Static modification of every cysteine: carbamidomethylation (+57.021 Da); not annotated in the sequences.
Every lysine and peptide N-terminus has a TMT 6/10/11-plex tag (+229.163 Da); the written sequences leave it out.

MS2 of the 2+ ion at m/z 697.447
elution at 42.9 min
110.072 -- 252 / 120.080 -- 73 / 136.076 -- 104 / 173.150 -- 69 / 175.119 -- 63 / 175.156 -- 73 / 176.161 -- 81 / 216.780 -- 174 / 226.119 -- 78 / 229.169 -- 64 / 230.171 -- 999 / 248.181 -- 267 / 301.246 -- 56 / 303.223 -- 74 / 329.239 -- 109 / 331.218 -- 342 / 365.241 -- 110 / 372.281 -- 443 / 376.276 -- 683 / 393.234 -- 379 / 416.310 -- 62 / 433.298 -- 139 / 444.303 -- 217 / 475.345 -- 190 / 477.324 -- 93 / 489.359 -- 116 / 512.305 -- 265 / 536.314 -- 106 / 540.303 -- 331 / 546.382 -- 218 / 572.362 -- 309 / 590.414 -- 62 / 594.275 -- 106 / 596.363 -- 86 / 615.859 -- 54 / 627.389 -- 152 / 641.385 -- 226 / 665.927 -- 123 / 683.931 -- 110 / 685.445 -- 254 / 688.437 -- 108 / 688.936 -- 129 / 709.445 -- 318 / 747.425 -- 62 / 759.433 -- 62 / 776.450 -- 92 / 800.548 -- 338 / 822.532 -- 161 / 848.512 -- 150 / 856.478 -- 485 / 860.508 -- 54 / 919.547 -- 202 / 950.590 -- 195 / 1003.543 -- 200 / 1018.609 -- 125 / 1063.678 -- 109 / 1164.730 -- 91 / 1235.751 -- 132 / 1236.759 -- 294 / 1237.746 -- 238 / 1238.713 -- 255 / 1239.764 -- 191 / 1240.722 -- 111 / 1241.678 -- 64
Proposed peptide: TIQLYAVK
Probability correct: 99%
Theoretical neutral mass: 1392.8746 Da | Matched intensity: 42% | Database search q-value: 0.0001 | Order taken from the database: none
Assigned peaks:
m/z 376.276: y1
m/z 475.345: y2
m/z 546.382: y3
m/z 709.445: y4
m/z 822.532: y5
m/z 950.590: y6
m/z 1063.678: y7
m/z 331.218: b1
m/z 444.303: b2
m/z 572.362: b3
m/z 685.445: b4
m/z 848.512: b5
m/z 919.547: b6
m/z 1018.609: b7
m/z 303.223: a1
m/z 416.310: a2
m/z 688.437: parent-H2O²⁺
m/z 688.936: parent-NH3²⁺
m/z 136.076: imm Y
m/z 230.171: whole tag

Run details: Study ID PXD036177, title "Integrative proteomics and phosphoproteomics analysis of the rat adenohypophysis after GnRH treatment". Sample organism: Rattus norvegicus. The sample: material: adenohypophysis; multiplexed conditions: negative control and GnRH (gonadorelin) treated. The digesting enzyme was trypsin. Instrument: Q Exactive HF (fragmentation by HCD).